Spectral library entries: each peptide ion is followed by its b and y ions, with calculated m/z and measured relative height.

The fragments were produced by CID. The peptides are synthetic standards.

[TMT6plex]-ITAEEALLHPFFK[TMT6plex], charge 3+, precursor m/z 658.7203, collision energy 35
343.254,40 b1
376.276,100 y1
384.236,90 y4++
444.302,150 b2
452.766,60 y5++
509.308,20 y6++
515.339,30 b3
523.344,90 y2
565.850,20 y7++
601.368,90 y8++
604.348,410 b9++
644.382,70 b4
670.413,80 y3
726.408,30 b11++
730.411,10 y10++
767.465,1000 y4
773.424,80 b5
799.943,40 b12++
816.453,50 y12++
844.461,160 b6
904.524,70 y5
957.545,200 b7
1017.608,20 y6
1070.630,420 b8
1207.688,30 b9

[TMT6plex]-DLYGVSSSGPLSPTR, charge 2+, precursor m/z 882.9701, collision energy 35
345.197,700 b1
373.219,110 y3
458.281,490 b2
460.251,110 y4
572.801,10 y12++
573.336,20 y5
621.345,500 b3
670.388,160 y6
678.366,660 b4
710.875,50 y14++
727.410,230 y7
777.434,630 b5
814.442,210 y8
864.466,310 b6
901.474,260 y9
951.498,100 b7
988.506,940 y10
1038.531,140 b8
1087.574,210 y11
1095.552,240 b9
1144.596,1000 y12
1192.605,20 b10
1305.689,180 b11
1307.659,630 y13
1392.721,200 b12
1420.743,430 y14
1590.821,70 b14

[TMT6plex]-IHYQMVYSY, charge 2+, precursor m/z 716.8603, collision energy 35
269.113,40 y2
343.254,10 b1
386.221,180 b4++
432.177,110 y3
451.741,460 b5++
480.313,50 b2
501.276,1000 b6++
531.245,10 y4
582.807,620 b7++
626.323,300 b8++
643.377,50 b3
662.285,30 y5
771.435,90 b4
790.344,20 y6
902.476,110 b5
953.407,20 y7
1001.544,460 b6
1090.466,10 y8
1164.607,50 b7

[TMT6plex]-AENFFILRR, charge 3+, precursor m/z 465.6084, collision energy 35
175.119,270 y1
279.198,70 y4++
301.207,60 b1
331.220,50 y2
352.732,100 y5++
426.266,90 y6++
430.250,200 b2
444.304,220 y3
483.288,220 y7++
544.293,470 b3
547.809,40 y8++
557.388,180 y4
610.853,1000 b8++
691.361,570 b4
704.457,60 y5
838.430,210 b5
951.514,70 b6
1064.598,40 b7

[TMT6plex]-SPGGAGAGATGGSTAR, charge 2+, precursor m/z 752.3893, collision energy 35
317.202,320 b1
471.276,40 b3
491.257,20 y5
528.298,50 b4
548.279,50 y6
594.292,270 y15++
599.335,100 b5
649.326,60 y7
656.357,70 b6
720.363,130 y8
727.394,100 b7
777.385,140 y9
784.415,40 b8
848.422,50 y10
855.452,90 b9
905.444,150 y11
956.500,50 b10
976.481,50 y12
1013.521,40 b11
1033.502,70 y13
1070.543,30 b12
1090.524,60 y14
1157.575,30 b13
1187.576,1000 y15
1258.623,30 b14
1329.660,60 b15

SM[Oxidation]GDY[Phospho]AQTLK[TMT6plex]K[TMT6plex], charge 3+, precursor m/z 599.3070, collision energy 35
235.075,40 b2
367.270,170 y2++
376.276,100 y1
407.123,30 b4
423.812,90 y3++
474.336,140 y4++
538.366,120 y5++
573.884,180 y6++
650.153,20 b5
695.399,160 y7++
710.823,20 b10++
721.190,10 b6
733.534,10 y2
752.912,100 y8++
781.423,1000 y9++
849.248,20 b7

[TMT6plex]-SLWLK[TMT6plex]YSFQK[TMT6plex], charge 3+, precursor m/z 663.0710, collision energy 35
317.202,187 b1
376.276,352 y1
430.286,275 b2
504.334,253 y2
543.857,1000 b5++
616.366,308 b3
625.389,396 b6++
629.882,604 y6++
651.403,352 y3
668.905,209 b7++
686.424,428 y7++
729.450,242 b4
738.435,483 y4
742.439,231 b8++
779.463,703 y8++
806.469,461 b9++
836.005,583 y9++
901.498,539 y5
1086.708,44 b5
1249.771,22 b6
1258.756,33 y6
1371.840,11 y7

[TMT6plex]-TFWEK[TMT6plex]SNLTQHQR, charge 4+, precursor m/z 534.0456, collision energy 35
175.119,60 y1
220.622,70 y3++
284.651,30 y4++
303.178,130 y2
331.218,40 b1
335.175,80 y5++
391.717,70 y6++
440.236,410 y3
447.591,60 y9+++
448.738,30 y7++
478.286,210 b2
490.606,120 y10+++
492.254,50 y8++
552.632,30 y11+++
568.295,450 y4
575.837,500 b5++
601.655,70 y12+++
611.002,140 b11+++
619.353,240 b6++
653.688,150 b12+++
664.366,140 b3
669.343,420 y5
670.883,240 y9++
676.374,1000 b7++
732.916,420 b8++
735.405,30 y10++
782.427,90 y6
783.440,160 b9++
793.408,30 b4
847.469,50 b10++
896.470,20 y7
983.502,20 y8

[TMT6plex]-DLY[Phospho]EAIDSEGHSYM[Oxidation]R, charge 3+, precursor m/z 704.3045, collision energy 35
243.112,10 y3++
286.628,30 y4++
322.154,30 y2
345.197,130 b1
355.158,90 y5++
383.669,230 y6++
448.190,80 y7++
458.281,190 b2
485.218,150 y3
491.706,580 y8++
549.219,470 y9++
572.250,610 y4
605.761,220 y10++
641.280,340 y11++
709.309,40 y5
766.330,460 y6
770.332,320 b11++
813.848,220 b12++
827.316,40 y13++
830.353,560 b4
883.858,120 y14++
895.373,150 y7
901.391,1000 b5
968.897,320 b14++
982.405,170 y8
1014.475,510 b6
1097.432,270 y9
1129.502,520 b7
1210.516,20 y10
1216.534,20 b8
1281.553,10 y11
1345.576,80 b9
1402.598,120 b10

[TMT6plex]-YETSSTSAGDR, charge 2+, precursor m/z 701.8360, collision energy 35
290.146,10 y2
347.167,30 y3
418.204,60 y4
441.202,10 y9++
505.237,100 y5
522.276,690 b2
606.284,100 y6
623.324,160 b3
693.316,490 y7
710.356,30 b4
780.348,90 y8
797.388,80 b5
881.396,580 y9
898.436,140 b6
985.468,110 b7
1010.439,30 y10
1056.505,150 b8
1113.526,70 b9
1228.553,1000 b10